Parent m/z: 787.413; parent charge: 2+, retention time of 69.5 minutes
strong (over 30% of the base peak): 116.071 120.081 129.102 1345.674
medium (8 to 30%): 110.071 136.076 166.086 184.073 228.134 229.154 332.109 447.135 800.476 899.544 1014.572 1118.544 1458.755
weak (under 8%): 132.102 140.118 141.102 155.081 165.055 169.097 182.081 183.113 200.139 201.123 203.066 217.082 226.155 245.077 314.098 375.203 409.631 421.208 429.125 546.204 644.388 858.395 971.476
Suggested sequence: LNFIRGVVDSEDLP
Assignment confidence: very high, 99%
Other possibilities: none
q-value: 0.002 | Neutral mass: 1572.811 Da | Residues the ladder does not order: L1-N2, I4-R5, G6-V7, S10-D12
Interpreted peaks:
116.071 y1
120.081 imm F
200.139 a2
203.066 int DS
217.082 int SE
228.134 b2
229.154 y2
245.077 int ED
314.098 int DSE-H2O
332.109 int DSE
375.203 b3
447.135 int DSED
644.388 b5
800.476 b7
899.544 b8
1014.572 b9
1345.674 b12
1458.755 b13

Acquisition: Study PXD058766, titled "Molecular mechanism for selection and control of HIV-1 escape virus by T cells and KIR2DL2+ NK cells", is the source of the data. The study covers Homo sapiens and Human immunodeficiency virus 1. Undigested sample; no protease applied. The mass spectrometer was Q Exactive HF.